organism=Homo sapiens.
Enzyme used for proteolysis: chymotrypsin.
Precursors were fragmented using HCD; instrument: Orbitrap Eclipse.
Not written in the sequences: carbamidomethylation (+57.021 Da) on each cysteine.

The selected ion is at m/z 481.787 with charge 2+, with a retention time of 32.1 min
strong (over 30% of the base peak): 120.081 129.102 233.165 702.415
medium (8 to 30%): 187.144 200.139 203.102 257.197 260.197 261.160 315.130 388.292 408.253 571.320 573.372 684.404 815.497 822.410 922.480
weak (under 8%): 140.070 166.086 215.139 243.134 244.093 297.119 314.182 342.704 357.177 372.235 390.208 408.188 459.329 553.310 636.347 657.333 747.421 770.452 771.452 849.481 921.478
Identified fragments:
m/z 260.197: y2 +KL
m/z 388.292: y3 +K
m/z 459.329: y4 +A
m/z 573.372: y5 +N
m/z 702.415: y6 +E
m/z 815.497: y7 +L
m/z 408.253: y7^2
m/z 261.160: b2 +FL
m/z 684.404: y6-H2O
m/z 342.704: y6-H2O^2
m/z 233.165: a2
m/z 200.139: AK internal
m/z 215.139: LE-CO internal
m/z 243.134: LE internal
m/z 244.093: EN internal
m/z 257.197: KK internal
m/z 297.119: ENA-H2O internal
m/z 314.182: NAK internal
m/z 315.130: ENA internal
m/z 357.177: LEN internal
m/z 120.081: imm F
Proposed peptide: FLENAKKL (99%)
Modified residues: none
Monoisotopic mass: 961.5597 Da
Explained intensity: 70%
Backbone bonds with an ion: 6 of 7
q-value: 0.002
Observed mass: 961.559 Da